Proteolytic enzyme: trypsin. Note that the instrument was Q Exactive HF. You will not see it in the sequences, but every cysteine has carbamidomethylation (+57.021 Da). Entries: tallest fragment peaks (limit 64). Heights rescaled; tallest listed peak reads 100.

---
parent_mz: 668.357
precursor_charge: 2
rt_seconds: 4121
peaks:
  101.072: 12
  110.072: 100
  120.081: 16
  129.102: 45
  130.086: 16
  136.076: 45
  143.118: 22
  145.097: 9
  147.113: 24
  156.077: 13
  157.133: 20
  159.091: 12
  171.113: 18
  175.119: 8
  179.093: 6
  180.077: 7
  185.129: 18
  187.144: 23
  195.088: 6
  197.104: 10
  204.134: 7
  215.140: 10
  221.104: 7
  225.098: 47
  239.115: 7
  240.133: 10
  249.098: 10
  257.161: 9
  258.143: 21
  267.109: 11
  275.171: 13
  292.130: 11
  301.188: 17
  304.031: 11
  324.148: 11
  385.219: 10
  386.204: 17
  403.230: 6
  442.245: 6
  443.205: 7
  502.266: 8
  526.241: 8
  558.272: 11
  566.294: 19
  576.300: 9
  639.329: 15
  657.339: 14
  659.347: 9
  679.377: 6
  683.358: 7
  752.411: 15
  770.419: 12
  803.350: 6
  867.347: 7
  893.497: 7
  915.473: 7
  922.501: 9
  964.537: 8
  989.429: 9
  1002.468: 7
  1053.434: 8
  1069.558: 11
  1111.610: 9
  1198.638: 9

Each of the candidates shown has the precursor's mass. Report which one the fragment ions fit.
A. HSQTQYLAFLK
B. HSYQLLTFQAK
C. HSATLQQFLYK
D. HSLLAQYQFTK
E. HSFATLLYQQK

E, sequence HSFATLLYQQK. Count the b and y ions that match: 4 for A, 4 for B, 4 for C, 4 for D and 13 for E.

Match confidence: high
Peak annotations: 147.113 = y1, 275.171 = y2, 403.230 = y3, 566.294 = y4, 679.377 = y5, 893.497 = y7, 964.537 = y8, 1111.610 = y9, 1198.638 = y10, 225.098 = b2, 443.205 = b4, 657.339 = b6, 770.419 = b7, 129.102 = y1-H2O, 130.086 = y1-NH3, 257.161 = y2-H2O, 258.143 = y2-NH3, 385.219 = y3-H2O, 386.204 = y3-NH3, 526.241 = b5-H2O, 639.329 = b6-H2O, 752.411 = b7-H2O, 915.473 = b8-H2O, 197.104 = a2, 659.347 = parent-H2O++, 187.144 = int. TL-CO, 215.140 = int. TL, 292.130 = int. YQ, 101.072 = immonium Q, 110.072 = immonium H, 120.081 = immonium F, 136.076 = immonium Y